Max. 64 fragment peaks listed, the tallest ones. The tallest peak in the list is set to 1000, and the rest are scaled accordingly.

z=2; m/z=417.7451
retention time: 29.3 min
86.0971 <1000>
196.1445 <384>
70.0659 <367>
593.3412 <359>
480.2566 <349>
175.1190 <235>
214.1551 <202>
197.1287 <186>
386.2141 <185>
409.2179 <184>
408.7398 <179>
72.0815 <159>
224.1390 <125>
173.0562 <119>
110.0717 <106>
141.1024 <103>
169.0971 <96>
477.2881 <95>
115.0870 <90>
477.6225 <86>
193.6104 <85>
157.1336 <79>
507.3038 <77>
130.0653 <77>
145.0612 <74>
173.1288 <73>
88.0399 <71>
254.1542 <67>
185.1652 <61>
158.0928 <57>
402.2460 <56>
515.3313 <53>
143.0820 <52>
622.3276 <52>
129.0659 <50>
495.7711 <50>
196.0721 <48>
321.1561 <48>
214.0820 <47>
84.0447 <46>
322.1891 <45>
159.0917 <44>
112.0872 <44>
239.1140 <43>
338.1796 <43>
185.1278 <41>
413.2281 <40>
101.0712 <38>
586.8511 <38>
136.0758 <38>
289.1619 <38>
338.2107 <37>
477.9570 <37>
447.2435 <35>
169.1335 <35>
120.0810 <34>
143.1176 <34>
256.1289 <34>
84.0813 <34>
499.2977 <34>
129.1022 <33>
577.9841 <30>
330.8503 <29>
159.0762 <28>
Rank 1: QILAAYR - high, 99%
Mass error: -0.3 ppm
Cleavages seen: 5 of 6
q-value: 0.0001
From protein: Threonine synthase (thrC, Q0RD96)
Residues: 322-328
Protein's organism: Frankia alni
Measured neutral mass: 833.476 Da
Annotated peaks:
84.0447	imm. Q-17
86.0971	imm. L/I
101.0712	a1
112.0872	imm. R-17
115.0870	AA-28 internal
136.0758	imm. Y
143.0820	AA internal
157.1336	LA-28 internal
158.0928	y1-17
175.1190	y1
185.1278	LA internal
214.1551	a2
224.1390	b2-18
321.1561	y2-17
338.1796	y2
338.2107	b3-17
408.7398	p-18(2+)
409.2179	y3
480.2566	y4
593.3412	y5

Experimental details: The material is from Frankia alni ACN14a. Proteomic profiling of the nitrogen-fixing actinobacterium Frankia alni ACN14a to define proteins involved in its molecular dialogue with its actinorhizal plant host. Experimental condition: strain: ACN14a. Proteins were digested with trypsin. Data were collected on Q Exactive.